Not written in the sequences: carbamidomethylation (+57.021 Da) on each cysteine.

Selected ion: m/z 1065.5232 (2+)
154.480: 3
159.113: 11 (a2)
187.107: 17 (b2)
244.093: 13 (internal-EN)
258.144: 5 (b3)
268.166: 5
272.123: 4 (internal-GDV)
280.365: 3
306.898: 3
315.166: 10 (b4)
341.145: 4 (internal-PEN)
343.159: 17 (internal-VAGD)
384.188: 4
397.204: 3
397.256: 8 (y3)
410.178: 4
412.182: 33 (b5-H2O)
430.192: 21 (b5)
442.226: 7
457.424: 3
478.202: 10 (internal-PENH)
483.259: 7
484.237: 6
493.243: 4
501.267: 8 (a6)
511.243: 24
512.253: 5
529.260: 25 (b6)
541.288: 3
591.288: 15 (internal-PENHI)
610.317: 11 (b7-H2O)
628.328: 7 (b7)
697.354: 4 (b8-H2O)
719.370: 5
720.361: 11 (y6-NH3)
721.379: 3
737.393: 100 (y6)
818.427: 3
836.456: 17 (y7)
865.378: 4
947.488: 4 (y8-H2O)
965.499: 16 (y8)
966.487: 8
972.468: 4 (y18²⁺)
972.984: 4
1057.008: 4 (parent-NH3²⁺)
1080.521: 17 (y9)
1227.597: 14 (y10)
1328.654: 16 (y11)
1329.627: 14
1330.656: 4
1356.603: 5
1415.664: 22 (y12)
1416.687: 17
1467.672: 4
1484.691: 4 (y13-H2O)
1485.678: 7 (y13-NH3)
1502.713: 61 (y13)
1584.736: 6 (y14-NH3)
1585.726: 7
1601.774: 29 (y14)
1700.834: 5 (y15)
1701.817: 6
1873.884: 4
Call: SVAGDVVSSTFDEVPENHIK 99%
Modifications: none
Monoisotopic mass: 2129.0277 Da
Error: +2.0 ppm
Share of listed intensity explained: 77%
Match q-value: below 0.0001
Protein match: Transcription termination factor Rho (rho, A0ABM5M231)
Measured neutral mass: 2129.032 Da

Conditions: Organism: Bacillus atrophaeus ATCC 9372. The sample: strain: ATCC 9372; material: spores; extract: SDS-PAGE single band, trypsin digest. The enzyme used for digestion was trypsin. The peptides were measured on Q Exactive HF.